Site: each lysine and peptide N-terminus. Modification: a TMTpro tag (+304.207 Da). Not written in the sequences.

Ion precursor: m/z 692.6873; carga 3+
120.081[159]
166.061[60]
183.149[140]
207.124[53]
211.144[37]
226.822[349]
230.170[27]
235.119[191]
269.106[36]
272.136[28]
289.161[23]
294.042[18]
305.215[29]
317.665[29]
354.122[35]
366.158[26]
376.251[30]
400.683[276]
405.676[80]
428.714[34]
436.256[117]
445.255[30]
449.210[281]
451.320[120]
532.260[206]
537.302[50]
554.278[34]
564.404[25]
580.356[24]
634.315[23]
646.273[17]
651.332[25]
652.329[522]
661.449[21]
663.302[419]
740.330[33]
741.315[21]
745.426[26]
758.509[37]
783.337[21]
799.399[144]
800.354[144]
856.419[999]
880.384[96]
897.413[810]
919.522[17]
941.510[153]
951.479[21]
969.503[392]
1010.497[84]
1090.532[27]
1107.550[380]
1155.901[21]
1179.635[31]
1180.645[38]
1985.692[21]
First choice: MTDFGLPLPHMGWNR
Reliability: 99%
Mods: only the fixed ones
Chemical formula: C88[13C]7H143N23[15N]2O23S2
Theoretical neutral mass: 2075.0406 Da
Precursor mass error: -0.2 ppm
Intensity explained: 85%
Cleavages seen: 13 of 14
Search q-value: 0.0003
Observed mass: 2075.040 Da
Order not fixed by the main ion series: G12-W13
Peak annotations:
856.419  b5
897.413  y7
652.329  b3
663.302  y5
969.503  b6
1107.550  y9
449.210  y7^2
400.683  y6^2
532.260  y4
235.119  int(PH)
120.081  immonium F
941.510  a6
800.354  y6
799.399  b4
183.149  int(LP-CO)
436.256  b1
880.384  y7-NH3
1010.497  y8
207.124  int(PH-CO)
537.302  b2
1180.645  b8 13C
211.144  int(LP)
269.106  int(HM)
554.278  y9^2
1179.635  b8
445.255  int(PLPH)
305.215  intact tag
272.136  y2-NH3
1090.532  y9-NH3
366.158  int(PHM)
634.315  b3-H2O
289.161  y2
783.337  y6-NH3
951.479  b14^2
646.273  y5-NH3

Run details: Enzymatic digestion was performed using trypsin. MS used: Orbitrap Fusion Lumos.